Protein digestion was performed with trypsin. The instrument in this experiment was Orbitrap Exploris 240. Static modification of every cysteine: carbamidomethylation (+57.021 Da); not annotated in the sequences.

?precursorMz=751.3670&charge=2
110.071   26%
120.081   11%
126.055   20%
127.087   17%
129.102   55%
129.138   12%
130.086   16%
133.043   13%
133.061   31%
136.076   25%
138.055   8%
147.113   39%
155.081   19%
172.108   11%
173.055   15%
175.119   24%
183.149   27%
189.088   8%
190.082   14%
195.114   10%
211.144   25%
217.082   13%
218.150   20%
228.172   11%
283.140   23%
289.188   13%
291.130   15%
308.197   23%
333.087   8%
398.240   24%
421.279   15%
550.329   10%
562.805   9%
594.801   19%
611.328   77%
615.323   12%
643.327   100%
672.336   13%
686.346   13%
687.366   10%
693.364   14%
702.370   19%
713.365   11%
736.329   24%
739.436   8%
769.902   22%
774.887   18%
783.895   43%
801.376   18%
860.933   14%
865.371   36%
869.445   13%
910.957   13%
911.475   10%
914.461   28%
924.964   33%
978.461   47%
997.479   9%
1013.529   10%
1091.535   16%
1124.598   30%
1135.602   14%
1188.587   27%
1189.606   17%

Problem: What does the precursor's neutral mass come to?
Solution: The m/z less the proton mass (1.00728), all multiplied by 2, is 1500.719 Da.

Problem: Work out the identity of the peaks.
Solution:
147.113,y(1)
218.150,y(2)
289.188,y(3)
736.329,y(7)
865.371,y(8)
978.461,y(9)
1091.535,y(10)
1188.587,y(11)
594.801,y(11)²⁺
643.327,y(12)²⁺
217.082,b(2)
129.102,y(1)-H2O
130.086,y(1)-NH3
672.336,y(7)-CH4SO
801.376,y(8)-CH4SO
914.461,y(9)-CH4SO
1124.598,y(11)-CH4SO
562.805,y(11)-CH4SO²⁺
611.328,y(12)-CH4SO²⁺
189.088,a(2)
308.197,PPI internal
421.279,PPII internal

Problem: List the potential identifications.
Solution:
#1 TDPPIIEGNM(+15.99)EAAK (prob. 99%)

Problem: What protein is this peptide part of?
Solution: Contactin-1 (CNTN1, G1SX46), residues 654 to 667.

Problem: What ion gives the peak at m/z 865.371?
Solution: m/z 865.371 is identified as y(8), representing the last 8 residues (EGNMEAAK), charge 1+.

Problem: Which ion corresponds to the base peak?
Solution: That's y(12)²⁺ at m/z 643.327, in other words the last 12 residues (PPIIEGNMEAAK), charge 2+.